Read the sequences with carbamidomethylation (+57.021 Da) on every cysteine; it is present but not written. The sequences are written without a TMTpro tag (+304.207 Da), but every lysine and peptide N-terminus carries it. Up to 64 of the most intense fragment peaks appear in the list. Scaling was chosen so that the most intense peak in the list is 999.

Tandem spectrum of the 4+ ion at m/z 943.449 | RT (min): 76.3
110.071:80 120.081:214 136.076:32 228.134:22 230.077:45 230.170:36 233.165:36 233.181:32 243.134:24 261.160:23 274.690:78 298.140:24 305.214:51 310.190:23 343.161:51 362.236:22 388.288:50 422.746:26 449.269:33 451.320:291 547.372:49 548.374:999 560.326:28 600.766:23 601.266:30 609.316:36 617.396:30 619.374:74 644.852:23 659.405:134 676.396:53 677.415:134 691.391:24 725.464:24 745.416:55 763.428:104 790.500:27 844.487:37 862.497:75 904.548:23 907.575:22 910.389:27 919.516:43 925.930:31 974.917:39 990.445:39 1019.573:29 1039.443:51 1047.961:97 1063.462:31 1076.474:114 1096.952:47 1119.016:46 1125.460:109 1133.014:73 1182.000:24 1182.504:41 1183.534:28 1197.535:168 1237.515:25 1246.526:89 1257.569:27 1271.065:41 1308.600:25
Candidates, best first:
  GSVAGSVGCCS[Phospho]ERQEEDGLEFLDNLEPK [confident]
Molecular formula: C142[13C]14H251N38[15N]4O59PS2
Calculated monoisotopic mass: 3769.7462 Da
Explained intensity: 84%
Protein match: Desmocollin-2 (DSC2, Q02487)
Species: Homo sapiens
Observed mass: 3769.767 Da
Order not fixed by the main ion series: V3-A4, C9-Q14, F21-L22
Peak identities:
110.071 80 unassigned
120.081 214 immonium F
136.076 32 unassigned
228.134 22 int NL
230.077 45 int DN
230.170 36 unassigned
233.165 36 int FL-CO
233.181 32 unassigned
243.134 24 int LE
261.160 23 int FL
274.690 78 y2²⁺
298.140 24 unassigned
305.214 51 whole tag
310.190 23 unassigned
343.161 51 int LDN
362.236 22 b1
388.288 50 unassigned
422.746 26 unassigned
449.269 33 b2
451.320 291 y1
547.372 49 unassigned
548.374 999 y2
560.326 28 unassigned
600.766 23 unassigned
601.266 30 unassigned
609.316 36 unassigned
617.396 30 unassigned
619.374 74 b4
644.852 23 unassigned
659.405 134 y3-H2O
676.396 53 b5
677.415 134 y3
691.391 24 unassigned
725.464 24 unassigned
745.416 55 b6-H2O
763.428 104 b6
790.500 27 y4
844.487 37 b7-H2O
862.497 75 b7
904.548 23 y5
907.575 22 unassigned
910.389 27 b14²⁺
919.516 43 b8
925.930 31 b15-H3PO4²⁺
974.917 39 b15²⁺
990.445 39 b16-H3PO4²⁺
1019.573 29 y6
1039.443 51 b16²⁺
1047.961 97 b17-H3PO4²⁺
1063.462 31 unassigned
1076.474 114 b18-H3PO4²⁺
1096.952 47 b17²⁺
1119.016 46 unassigned
1125.460 109 b18²⁺
1133.014 73 b19-H3PO4²⁺
1182.000 24 b19²⁺
1182.504 41 b19²⁺ M+1
1183.534 28 unassigned
1197.535 168 b20-H3PO4²⁺
1237.515 25 b20-H2O²⁺
1246.526 89 b20²⁺
1257.569 27 unassigned
1271.065 41 b21-H3PO4²⁺
1308.600 25 b11-H3PO4

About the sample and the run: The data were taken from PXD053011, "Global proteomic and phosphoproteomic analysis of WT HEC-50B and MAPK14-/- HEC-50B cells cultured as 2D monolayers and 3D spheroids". Biological source: Homo sapiens. Conditions of this sample: strain: HEC-50B; material: cells; time: 12 days culture; extract: phosphopeptides (Fe-NTA enrichment); mixed conditions: wild type and MAPK14 knockout, 2D monolayer and 3D spheroid; fraction: 3. Digestion enzyme: trypsin. Acquisition details: instrument Orbitrap Exploris 480, fragmentation HCD.